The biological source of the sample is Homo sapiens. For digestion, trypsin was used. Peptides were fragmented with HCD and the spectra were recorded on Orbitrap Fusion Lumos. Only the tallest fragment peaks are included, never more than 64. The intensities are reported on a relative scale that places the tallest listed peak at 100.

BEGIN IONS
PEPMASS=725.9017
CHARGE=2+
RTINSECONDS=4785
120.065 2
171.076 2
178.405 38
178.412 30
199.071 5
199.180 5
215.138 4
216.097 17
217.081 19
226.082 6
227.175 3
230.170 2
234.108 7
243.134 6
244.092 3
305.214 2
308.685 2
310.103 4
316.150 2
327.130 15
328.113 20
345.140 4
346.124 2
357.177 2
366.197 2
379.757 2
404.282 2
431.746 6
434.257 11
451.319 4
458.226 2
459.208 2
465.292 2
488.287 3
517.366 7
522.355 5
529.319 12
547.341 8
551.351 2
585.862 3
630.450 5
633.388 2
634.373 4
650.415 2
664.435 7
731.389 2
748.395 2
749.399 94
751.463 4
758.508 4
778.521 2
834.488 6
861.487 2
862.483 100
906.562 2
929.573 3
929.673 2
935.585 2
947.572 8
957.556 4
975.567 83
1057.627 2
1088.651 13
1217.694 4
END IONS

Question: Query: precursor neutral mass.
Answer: 1449.789 Da, found by subtracting 1.00728 from the m/z and multiplying the difference by 2.

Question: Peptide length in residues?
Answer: Peptide length = 10 residues.

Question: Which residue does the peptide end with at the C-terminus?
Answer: Threonine (T).

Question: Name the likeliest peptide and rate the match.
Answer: [TMTpro]-ELSDLLIENT
Reliability: 0.99

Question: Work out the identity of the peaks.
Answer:
  120.065 y1
  199.180 internal LL-CO
  215.138 internal IE-CO
  216.097 y2-H2O
  217.081 y2-NH3
  226.082 internal EN-H2O
  227.175 internal LL
  234.108 y2
  243.134 internal IE
  244.092 internal EN
  305.214 whole tag
  316.150 internal LSD
  345.140 y3-H2O
  346.124 y3-NH3
  357.177 internal IEN
  434.257 b1
  458.226 y4-H2O
  459.208 y4-NH3
  547.341 b2
  634.373 b3
  731.389 b4-H2O
  749.399 b4
  834.488 a5
  862.483 b5
  947.572 a6
  957.556 b6-H2O
  975.567 b6
  1088.651 b7
  1217.694 b8